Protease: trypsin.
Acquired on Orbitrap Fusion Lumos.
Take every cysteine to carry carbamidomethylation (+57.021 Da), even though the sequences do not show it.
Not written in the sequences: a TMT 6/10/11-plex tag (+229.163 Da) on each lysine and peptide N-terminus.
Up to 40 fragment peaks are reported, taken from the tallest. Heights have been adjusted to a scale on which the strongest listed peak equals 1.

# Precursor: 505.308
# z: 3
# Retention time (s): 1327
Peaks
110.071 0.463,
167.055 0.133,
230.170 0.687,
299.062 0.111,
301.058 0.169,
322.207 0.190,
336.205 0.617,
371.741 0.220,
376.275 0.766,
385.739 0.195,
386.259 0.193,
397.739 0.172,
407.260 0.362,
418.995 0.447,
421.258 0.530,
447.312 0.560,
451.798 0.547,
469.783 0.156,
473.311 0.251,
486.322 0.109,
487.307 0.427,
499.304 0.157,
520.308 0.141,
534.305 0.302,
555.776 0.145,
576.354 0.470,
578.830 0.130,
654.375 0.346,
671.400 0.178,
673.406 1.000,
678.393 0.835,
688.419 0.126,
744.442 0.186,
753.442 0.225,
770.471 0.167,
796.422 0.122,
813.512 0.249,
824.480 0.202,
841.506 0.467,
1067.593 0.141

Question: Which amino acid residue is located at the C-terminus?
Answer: K (lysine).

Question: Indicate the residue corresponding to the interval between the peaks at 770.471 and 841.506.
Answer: Measured gap 71.035 versus residue mass 71.037: a match to alanine (A).

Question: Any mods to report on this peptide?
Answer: Nope.

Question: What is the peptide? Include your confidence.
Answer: VRGEVAPEAK (confident, 98%)

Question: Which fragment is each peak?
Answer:
mz,ion
376.28,y1
447.31,y2
576.35,y3
673.41,y4
744.44,y5
671.40,b4
336.21,b4++
770.47,b5
385.74,b5++
841.51,b6
421.26,b6++
469.78,b7++
1067.59,b8
534.31,b8++
654.38,b4-NH3
753.44,b5-NH3
824.48,b6-NH3
813.51,a6
499.30,prec-H2O+++
230.17,intact tag

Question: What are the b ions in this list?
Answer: b4, b5, b6, b7 and b8.